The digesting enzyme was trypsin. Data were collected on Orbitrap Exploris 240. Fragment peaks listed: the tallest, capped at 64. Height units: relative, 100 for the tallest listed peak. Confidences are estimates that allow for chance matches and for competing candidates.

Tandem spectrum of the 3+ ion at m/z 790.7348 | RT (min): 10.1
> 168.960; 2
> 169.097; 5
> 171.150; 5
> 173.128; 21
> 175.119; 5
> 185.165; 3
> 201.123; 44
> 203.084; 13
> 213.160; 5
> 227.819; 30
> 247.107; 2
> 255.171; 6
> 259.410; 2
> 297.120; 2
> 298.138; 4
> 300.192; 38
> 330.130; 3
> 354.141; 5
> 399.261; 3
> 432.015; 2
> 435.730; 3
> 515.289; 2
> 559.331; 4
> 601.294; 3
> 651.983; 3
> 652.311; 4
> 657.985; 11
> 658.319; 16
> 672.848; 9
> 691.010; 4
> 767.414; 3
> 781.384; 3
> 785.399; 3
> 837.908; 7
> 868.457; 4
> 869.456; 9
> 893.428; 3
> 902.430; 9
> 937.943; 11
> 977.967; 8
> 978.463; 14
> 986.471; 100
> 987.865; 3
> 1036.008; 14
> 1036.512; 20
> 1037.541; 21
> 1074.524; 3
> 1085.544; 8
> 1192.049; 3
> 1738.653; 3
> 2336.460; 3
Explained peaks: 169.097: internal PA; 173.128: a(2); 175.119: y(1); 185.165: internal LV-CO; 201.123: b(2); 213.160: internal LV; 298.138: internal PAE; 300.192: b(3); 399.261: b(4); 559.331: y(4); 672.848: y(11)++; 691.010: y(18)+++; 837.908: y(14)++; 893.428: y(15)-H2O++; 902.430: y(15)++; 937.943: y(16)++; 977.967: y(17)-NH3++; 978.463: y(17)-NH3++ M+1; 986.471: y(17)++; 1036.008: y(18)++; 1036.512: y(18)++ M+1; 1085.544: y(19)++
Best match: SLVVPAENTDVVQNETDRVER
Conf.: very likely
Mods: none
Monoisotopic mass: 2369.1823 Da
Mass error: +0.1 ppm
Share of listed intensity explained: 66%
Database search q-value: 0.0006
Observed mass: 2369.183 Da
Stretches of unproven order: S1-L2, N8-D10, V11-D17, R18-E20